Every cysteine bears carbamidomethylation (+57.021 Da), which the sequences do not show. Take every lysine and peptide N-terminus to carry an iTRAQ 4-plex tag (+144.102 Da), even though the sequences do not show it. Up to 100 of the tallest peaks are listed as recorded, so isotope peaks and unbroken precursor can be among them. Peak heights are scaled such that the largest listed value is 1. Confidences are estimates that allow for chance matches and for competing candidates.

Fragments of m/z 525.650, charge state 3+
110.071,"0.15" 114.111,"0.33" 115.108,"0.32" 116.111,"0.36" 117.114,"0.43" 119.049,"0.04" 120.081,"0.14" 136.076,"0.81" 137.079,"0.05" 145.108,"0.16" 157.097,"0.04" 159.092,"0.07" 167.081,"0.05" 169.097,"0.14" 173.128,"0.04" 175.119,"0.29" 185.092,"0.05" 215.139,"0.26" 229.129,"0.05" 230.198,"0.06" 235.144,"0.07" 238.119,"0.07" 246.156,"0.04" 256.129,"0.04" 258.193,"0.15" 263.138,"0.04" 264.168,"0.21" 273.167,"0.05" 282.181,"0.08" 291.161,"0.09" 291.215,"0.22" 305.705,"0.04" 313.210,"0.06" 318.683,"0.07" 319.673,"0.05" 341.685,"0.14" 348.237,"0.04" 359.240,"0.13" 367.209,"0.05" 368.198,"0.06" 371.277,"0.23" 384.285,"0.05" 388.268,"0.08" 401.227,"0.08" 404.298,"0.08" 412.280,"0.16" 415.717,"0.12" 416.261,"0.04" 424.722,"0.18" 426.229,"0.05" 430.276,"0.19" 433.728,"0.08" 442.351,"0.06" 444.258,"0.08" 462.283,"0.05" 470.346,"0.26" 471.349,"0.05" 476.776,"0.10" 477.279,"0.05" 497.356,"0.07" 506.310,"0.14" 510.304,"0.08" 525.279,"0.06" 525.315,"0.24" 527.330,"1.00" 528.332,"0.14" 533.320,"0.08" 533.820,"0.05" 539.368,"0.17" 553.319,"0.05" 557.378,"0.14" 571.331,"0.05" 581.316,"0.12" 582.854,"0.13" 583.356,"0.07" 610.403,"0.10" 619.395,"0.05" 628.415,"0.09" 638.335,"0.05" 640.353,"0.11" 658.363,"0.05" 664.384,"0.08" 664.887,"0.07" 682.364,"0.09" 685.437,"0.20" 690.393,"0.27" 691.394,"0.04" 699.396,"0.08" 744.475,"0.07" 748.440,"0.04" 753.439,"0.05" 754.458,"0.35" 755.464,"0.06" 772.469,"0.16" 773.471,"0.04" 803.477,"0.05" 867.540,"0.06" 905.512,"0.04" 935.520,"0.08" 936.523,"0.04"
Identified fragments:
114.111 reporter
115.108 reporter
116.111 reporter
117.114 reporter
136.076 immonium Y
137.079 immonium Y isotope
145.108 intact tag
169.097 PA internal
175.119 y1
229.129 y2-NH3
230.198 a1
246.156 y2
258.193 b1
264.168 y5 2+
282.181 PAI internal
359.240 y3
371.277 b2
430.276 y4
442.351 a3
470.346 b3
471.349 b3 isotope
510.304 y5-NH3
527.330 y5
528.332 y5 isotope
539.368 b4-H2O
557.378 b4
610.403 b5-H2O
628.415 b5
685.437 b6
690.393 y6
691.394 y6 isotope
744.475 a7
754.458 b7-H2O
755.464 b7-H2O isotope
772.469 b7
773.471 b7 isotope
803.477 y7
867.540 b8-H2O
Proposed sequence: LLVSAGSLYPAIAR
Certainty: very high, 99%
Mods: only the fixed ones
Cleavages seen: 13 of 13
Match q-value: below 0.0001
Precursor neutral mass: 1573.928 Da
Order taken from the database: none

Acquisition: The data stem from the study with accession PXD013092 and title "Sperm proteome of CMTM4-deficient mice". Taxon: Mus musculus. Experimental condition: material: sperm; itraq mix: Cmtm4 knockout and wild type. Enzymatic digestion was performed using trypsin. Mass spectrometer used: Q Exactive.